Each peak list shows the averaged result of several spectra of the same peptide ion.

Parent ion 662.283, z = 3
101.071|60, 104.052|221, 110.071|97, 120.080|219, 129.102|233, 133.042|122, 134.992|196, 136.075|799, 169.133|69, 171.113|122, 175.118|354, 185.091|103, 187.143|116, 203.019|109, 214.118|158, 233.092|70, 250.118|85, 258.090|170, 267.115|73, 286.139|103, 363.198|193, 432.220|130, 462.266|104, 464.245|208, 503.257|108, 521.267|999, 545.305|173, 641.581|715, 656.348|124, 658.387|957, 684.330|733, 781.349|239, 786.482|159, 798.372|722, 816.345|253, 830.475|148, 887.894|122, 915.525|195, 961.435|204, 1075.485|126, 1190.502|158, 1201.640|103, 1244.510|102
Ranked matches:
1) GSMYDGLADNYNYGTTSR	99%
Modifications: none; Formula: C83H121N23O32S; Source protein: Plakophilin-1 (PKP1, Q13835); Organism: Homo sapiens; Residues whose order the peaks leave open: G1-A8, T16-S17
Fragment ions: 104.052 -> imm M, 136.075 -> imm Y, 171.113 -> internal GL, 175.118 -> y1, 258.090 -> b3-H2O, 286.139 -> internal DGL, 363.198 -> y3, 464.245 -> y4, 503.257 -> y5-H2O, 521.267 -> y5, 684.330 -> y6, 781.349 -> y7-NH3, 798.372 -> y7, 961.435 -> y8, 1075.485 -> y9, 1190.502 -> y10, 1244.510 -> y11-NH3

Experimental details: The sample was prepared from Homo sapiens. Precursors were fragmented using HCD.